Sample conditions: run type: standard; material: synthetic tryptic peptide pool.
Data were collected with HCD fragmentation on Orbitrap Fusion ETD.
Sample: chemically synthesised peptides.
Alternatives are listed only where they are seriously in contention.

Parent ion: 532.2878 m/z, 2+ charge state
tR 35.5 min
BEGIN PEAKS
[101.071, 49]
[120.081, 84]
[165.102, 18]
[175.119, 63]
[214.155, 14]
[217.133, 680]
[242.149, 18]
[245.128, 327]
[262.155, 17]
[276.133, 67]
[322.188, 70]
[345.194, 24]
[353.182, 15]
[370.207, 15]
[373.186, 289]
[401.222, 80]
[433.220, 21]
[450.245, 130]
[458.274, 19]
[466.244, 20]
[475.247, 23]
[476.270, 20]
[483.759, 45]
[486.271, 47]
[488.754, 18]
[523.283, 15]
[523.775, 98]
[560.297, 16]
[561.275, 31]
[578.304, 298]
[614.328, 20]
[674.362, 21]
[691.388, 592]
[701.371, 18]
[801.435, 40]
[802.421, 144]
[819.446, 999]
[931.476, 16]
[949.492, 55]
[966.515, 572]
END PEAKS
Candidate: PFQLQQFR
Confidence: 99%
Close rivals: none close
PTMs: none | Elemental formula: C50H74N14O12 | Monoisotopic mass: 1062.5611 Da | Precursor mass error: -0.0 ppm | Explained intensity: 95% | Cleavages seen: 7 of 7 | Precursor neutral mass: 1062.561 Da | Peptide ends: one end was not made by the enzyme
Fragment annotation: 101.071 imm Q | 120.081 imm F | 175.119 y1 | 214.155 internal QL-CO | 217.133 a2 | 242.149 internal QL | 245.128 b2 | 276.133 internal FQ | 322.188 y2 | 345.194 a3 | 370.207 internal QLQ | 373.186 b3 | 433.220 y3-NH3 | 450.245 y3 | 458.274 a4 | 475.247 y7-NH3++ | 483.759 y7++ | 486.271 b4 | 523.283 prec-H2O++ | 523.775 prec-NH3++ | 560.297 y4-H2O | 561.275 y4-NH3 | 578.304 y4 | 614.328 b5 | 674.362 y5-NH3 | 691.388 y5 | 802.421 y6-NH3 | 819.446 y6 | 949.492 y7-NH3 | 966.515 y7